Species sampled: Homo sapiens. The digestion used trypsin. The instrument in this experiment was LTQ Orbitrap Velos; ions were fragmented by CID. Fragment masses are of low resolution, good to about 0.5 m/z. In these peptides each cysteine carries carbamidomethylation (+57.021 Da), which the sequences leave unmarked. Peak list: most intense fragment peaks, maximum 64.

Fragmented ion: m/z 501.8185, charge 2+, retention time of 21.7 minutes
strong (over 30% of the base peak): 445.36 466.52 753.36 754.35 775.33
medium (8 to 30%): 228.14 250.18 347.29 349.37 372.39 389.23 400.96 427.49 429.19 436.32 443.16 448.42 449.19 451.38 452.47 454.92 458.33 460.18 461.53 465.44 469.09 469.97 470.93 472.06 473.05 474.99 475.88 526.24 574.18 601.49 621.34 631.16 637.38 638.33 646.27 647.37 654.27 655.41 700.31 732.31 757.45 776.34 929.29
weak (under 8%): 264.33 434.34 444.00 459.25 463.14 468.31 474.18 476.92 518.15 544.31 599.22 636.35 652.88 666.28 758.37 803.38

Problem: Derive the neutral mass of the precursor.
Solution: A neutral mass of 1001.622 Da follows from (m/z − 1.00728) × 2.

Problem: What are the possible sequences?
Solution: IK(+8.01)VQGLNSK(+8.01)
Certainty: 0.99
Competing matches: none

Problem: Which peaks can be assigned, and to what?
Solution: 250.18 = b2; 445.36 = y8^2; 469.09 = y4; 526.24 = y5; 636.35 = y6-H2O; 654.27 = y6; 655.41 = y6 isotope; 753.36 = y7; 754.35 = y7 isotope

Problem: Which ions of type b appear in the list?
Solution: b2.

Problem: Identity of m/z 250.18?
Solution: That's b2 at m/z 250.18, in other words the first 2 residues (IK), charge 1+.